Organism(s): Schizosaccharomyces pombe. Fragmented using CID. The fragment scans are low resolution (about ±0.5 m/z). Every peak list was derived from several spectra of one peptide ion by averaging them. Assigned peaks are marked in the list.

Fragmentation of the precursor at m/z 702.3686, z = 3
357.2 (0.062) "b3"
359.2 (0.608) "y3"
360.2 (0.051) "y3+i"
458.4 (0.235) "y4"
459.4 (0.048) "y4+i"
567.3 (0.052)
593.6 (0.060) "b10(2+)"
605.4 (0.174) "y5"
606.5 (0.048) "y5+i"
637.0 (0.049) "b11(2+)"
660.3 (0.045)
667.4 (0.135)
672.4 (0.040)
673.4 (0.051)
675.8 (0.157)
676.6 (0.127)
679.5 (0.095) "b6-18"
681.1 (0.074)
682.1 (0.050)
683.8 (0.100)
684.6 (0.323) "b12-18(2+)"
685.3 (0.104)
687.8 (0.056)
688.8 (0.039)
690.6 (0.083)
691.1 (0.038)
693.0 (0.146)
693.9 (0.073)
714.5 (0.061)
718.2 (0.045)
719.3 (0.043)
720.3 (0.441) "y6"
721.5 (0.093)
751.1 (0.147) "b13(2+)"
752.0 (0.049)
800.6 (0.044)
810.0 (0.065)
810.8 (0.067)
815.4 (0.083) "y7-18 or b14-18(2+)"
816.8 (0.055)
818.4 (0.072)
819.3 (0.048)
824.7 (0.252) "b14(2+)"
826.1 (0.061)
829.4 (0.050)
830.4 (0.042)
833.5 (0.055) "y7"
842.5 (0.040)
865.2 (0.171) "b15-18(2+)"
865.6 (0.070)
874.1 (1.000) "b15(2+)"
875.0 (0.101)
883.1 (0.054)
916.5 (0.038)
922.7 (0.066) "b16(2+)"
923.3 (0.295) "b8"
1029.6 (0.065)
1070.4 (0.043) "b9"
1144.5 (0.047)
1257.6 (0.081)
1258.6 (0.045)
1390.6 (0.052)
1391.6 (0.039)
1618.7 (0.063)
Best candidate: DIKPENLLFDSIDFVPSR, probability 99%
PTMs: none
Elemental formula: C96H149N23O30
Monoisotopic mass: 2104.0841 Da
Intensity explained: 60%
Backbone bonds with an ion: 10 of 17